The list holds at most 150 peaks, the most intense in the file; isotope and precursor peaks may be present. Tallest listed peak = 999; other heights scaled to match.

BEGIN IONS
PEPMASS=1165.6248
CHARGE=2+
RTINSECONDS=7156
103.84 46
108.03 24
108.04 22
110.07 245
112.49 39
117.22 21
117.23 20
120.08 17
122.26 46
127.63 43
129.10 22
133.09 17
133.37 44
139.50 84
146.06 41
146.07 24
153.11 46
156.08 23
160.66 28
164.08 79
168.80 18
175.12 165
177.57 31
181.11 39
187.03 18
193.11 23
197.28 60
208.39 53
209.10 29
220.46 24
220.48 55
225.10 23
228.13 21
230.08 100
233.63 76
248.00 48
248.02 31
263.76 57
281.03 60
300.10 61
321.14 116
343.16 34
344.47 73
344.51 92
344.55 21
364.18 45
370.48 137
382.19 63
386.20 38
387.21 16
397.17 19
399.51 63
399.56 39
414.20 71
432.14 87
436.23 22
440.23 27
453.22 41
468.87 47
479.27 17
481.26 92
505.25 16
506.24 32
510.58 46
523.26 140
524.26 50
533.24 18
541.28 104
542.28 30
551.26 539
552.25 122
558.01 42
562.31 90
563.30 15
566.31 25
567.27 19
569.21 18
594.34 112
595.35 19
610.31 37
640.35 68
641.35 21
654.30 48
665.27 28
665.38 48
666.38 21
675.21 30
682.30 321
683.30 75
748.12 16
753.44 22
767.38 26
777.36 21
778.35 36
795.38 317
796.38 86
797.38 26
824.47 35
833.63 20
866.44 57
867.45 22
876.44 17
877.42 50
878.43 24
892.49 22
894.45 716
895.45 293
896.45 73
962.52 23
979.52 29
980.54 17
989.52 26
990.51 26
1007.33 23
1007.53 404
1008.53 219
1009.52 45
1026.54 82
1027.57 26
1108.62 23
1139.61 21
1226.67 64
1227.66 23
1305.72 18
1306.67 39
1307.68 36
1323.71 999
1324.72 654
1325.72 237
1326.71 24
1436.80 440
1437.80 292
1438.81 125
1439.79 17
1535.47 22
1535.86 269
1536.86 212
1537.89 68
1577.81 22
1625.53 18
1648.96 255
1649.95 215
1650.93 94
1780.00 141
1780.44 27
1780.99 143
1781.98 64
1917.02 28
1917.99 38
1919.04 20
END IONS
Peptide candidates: {"NN(+0.98)IAHMLVLPSLMAAIVTQHR": "80%", "N(+0.98)NIAHMLVLPSLMAAIVTQHR": "20%"}
These differ only in where the modification sits.
Measured neutral mass: 2329.235 Da
Peak labels (first sequence): 110.07 immonium H | 175.12 y1 | 181.11 int AH-28 | 209.10 int AH | 230.08 b2 | 343.16 b3 | 382.19 int HML | 386.20 a4 | 397.17 b4-17 | 414.20 b4 | 440.23 y3 | 453.22 int IAHM | 481.26 int HMLV | 523.26 a5 | 524.26 a5 13C | 533.24 b5-18 | 541.28 y4 | 542.28 y4 13C | 551.26 b5 | 640.35 y5 | 641.35 y5 13C | 654.30 a6 | 665.27 b6-17 | 682.30 b6 | 683.30 b6 13C | 753.44 y6 | 778.35 b7-17 | 795.38 b7 | 796.38 b7 13C | 797.38 b7 13C2 | 824.47 y7 | 876.44 b8-18 | 877.42 b8-17 | 878.43 b8-17 13C | 894.45 b8 | 895.45 b8 13C | 896.45 b8 13C2 | 989.52 b9-18 | 990.51 b9-17 | 1007.53 b9 | 1008.53 b9 13C | 1009.52 y9-17 | 1026.54 y9 | 1226.67 y11 | 1306.67 y12-17 | 1307.68 y12-17 13C | 1323.71 y12 | 1324.72 y12 13C | 1325.72 y12 13C2 | 1326.71 y12 13C3 | 1436.80 y13 | 1437.80 y13 13C | 1438.81 y13 13C2 | 1535.86 y14 | 1536.86 y14 13C | 1577.81 b15 | 1648.96 y15 | 1649.95 y15 13C | 1780.00 y16 | 1780.99 y16 13C

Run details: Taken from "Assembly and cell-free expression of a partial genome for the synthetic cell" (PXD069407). Experimental condition: material: cell-free expression reaction (PURE system); time: 16 h at 37 °C; extract: tryptic digest. For digestion, trypsin was used. Analysis was carried out on Q Exactive.